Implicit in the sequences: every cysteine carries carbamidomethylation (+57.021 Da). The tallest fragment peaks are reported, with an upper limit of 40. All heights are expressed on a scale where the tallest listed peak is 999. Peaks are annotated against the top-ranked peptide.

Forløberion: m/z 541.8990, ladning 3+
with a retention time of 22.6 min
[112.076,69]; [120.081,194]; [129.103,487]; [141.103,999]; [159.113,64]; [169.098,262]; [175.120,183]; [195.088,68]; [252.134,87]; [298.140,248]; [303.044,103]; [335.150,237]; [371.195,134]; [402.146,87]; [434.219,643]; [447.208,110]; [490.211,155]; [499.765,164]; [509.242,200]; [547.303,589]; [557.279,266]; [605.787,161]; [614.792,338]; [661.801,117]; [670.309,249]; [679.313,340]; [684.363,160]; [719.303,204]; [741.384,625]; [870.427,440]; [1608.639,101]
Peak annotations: y1 +R at 175.120; y2 +C at 335.150; y3 +V at 434.219; y4 +L at 547.303; y5 +H at 684.363; y6 +G at 741.384; y6^2+ at 371.195; y7 +E at 870.427; y8^2+ +K at 499.765; y9^2+ +D at 557.279; y10^2+ +D at 614.792; y11^2+ +E at 679.313; y10-H2O^2+ at 605.787; y11-H2O^2+ at 670.309; b2-H3PO4 at 169.098; b3-H3PO4 at 298.140; b9-H3PO4^2+ at 490.211; precursor-H3PO4^3+ at 509.242; internal-GH at 195.088
Shortlist:
1) S[Phospho]VEDDKEGHLVCR | 99%
Modified residues: phosphorylation on S1 | Molecular formula: C62H103N20O27PS | Theoretical neutral mass: 1622.6760 Da | Mass error: -0.5 ppm | Bonds covered: 11 of 12 | Protein's organism: Homo sapiens

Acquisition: Biological source: Homo sapiens. The study examines how the DNA double strand break inducer etoposide changes phosphorylation of the NF-kB subunit RelA and its binding partners over time in U2OS cells. HA-RelA was immunoprecipitated from cells treated with etoposide for 30, 60 or 120 min or with DMSO vehicle, with three biological replicates each. Phosphopeptides were then quantified label-free. Sample conditions: strain: U2OS; material: cells; genotype: stable HA-RelA expression; treatment: etoposide; dose: 50 µM; time: 120 min; medium: DMEM with 10% FBS; extract: anti-HA RelA immunoprecipitation, TiO2 phosphopeptide enrichment. Digest: trypsin. MS instrument: Q Exactive HF | fragmentation: HCD.